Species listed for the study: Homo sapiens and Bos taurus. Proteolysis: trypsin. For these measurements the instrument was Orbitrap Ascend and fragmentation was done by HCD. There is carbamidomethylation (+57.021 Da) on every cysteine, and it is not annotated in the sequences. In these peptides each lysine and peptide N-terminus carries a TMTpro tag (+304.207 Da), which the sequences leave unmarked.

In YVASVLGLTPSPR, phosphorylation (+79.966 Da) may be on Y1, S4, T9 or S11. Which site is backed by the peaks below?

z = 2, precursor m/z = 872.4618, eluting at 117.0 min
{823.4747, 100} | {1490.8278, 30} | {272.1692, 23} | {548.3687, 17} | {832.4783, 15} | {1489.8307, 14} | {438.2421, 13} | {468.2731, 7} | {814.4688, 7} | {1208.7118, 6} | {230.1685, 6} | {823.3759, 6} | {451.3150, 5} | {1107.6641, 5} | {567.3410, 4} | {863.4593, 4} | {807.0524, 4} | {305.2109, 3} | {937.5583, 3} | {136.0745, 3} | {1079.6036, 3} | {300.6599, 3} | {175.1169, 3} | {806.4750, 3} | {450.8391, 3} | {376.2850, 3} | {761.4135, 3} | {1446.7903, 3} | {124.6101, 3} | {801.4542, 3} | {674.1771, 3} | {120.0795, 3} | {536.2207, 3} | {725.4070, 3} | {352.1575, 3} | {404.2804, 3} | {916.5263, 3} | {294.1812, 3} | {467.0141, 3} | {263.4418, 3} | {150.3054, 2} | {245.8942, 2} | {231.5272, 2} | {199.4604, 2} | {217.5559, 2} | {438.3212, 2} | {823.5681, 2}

The position is S11, as in YVASVLGLTPS[Phospho]PR. The assignment to S11 agrees with y4 at 536.2207 and b9 at 1208.7118, while the assignment to T9 does not. When tested against b6 at 937.5583, b8 at 1107.6641 and b9 at 1208.7118, the placement at S11 holds and the placement at S4 does not. The fragment evidence, b1 at 468.2731, b8 at 1107.6641 and b9 at 1208.7118, agrees with S11 but not with Y1.

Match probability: 99%
Marked peaks:
precursor-H3PO4++: 823.47
y2: 272.17
y4-H3PO4: 438.24
b1: 468.27
b9: 1208.71
b8: 1107.66
b2: 567.34
precursor-H2O++: 863.46
tag ion: 305.21
b6: 937.56
Imm-Y: 136.07
y11-H3PO4: 1079.60
y1: 175.12
y4: 536.22
b4: 725.41